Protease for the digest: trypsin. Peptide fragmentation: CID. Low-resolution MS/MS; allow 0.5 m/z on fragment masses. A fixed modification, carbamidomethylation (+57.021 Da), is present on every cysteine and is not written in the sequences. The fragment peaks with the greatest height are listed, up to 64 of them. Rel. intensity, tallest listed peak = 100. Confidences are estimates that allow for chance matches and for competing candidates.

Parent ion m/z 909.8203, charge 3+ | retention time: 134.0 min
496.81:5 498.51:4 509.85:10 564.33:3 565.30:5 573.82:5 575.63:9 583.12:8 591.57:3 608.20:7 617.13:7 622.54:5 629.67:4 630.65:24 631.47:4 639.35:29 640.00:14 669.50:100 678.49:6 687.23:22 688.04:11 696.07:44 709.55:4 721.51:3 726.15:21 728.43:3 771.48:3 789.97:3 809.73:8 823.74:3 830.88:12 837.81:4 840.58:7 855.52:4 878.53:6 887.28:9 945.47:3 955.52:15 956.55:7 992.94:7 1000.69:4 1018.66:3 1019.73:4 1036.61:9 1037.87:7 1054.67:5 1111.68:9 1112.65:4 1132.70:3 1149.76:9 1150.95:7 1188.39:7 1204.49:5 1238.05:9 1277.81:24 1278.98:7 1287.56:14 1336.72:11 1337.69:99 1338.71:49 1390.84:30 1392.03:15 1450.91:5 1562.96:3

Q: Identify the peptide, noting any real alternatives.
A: TNVIHSGLTLLQIPEGVDWDGEVVK[+8.0142] [0.99]

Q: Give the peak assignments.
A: 840.58 -> y7 | 955.52 -> y8 | 1054.67 -> y9 | 1111.68 -> y10 | 1337.69 -> y12 | 669.50 -> y12++ | 1450.91 -> y13 | 726.15 -> y13++ | 789.97 -> y14++ | 565.30 -> b5 | 709.55 -> b7 | 1036.61 -> b10 | 1149.76 -> b11 | 575.63 -> b11++ | 1277.81 -> b12 | 639.35 -> b12++ | 1390.84 -> b13 | 696.07 -> b13++ | 887.28 -> b17++ | 1188.39 -> b22++ | 1238.05 -> b23++ | 1287.56 -> b24++ | 1018.66 -> b10-H2O | 509.85 -> b10-H2O++ | 1132.70 -> b11-NH3 | 630.65 -> b12-H2O++ | 687.23 -> b13-H2O++ | 956.55 -> y8 13C | 1112.65 -> y10 13C | 1150.95 -> b11 13C | 1278.98 -> b12 13C | 1338.71 -> y12 13C | 1392.03 -> b13 13C